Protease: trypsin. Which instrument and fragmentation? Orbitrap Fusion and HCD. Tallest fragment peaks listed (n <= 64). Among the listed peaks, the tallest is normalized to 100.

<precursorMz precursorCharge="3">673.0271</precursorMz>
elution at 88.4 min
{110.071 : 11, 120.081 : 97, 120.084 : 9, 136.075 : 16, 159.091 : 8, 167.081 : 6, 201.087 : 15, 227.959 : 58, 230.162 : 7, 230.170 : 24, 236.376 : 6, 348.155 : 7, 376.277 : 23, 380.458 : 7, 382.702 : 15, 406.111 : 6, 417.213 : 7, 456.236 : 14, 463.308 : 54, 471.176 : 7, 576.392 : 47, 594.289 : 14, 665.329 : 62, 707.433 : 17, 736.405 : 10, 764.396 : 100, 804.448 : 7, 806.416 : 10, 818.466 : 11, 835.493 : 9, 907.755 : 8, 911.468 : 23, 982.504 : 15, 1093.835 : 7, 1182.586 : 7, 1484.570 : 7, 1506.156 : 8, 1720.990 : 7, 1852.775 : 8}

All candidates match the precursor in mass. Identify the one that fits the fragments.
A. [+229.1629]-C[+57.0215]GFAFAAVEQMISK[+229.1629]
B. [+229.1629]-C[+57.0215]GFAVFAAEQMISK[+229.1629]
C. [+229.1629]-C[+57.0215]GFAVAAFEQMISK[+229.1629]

Option B: [+229.1629]-C[+57.0215]GFAVFAAEQMISK[+229.1629]. Tally of matched b and y ions: 8 for A, 11 for B and 9 for C.

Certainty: 0.99
What each peak is:
mz,ion
120.081,imm. F
201.087,internal-AE
230.170,intact tag
376.277,y1
463.308,y2
576.392,y3
594.289,b3
665.329,b4
707.433,y4
736.405,a5
764.396,b5
818.466,y5-NH3
835.493,y5
911.468,b6
982.504,b7
1182.586,b9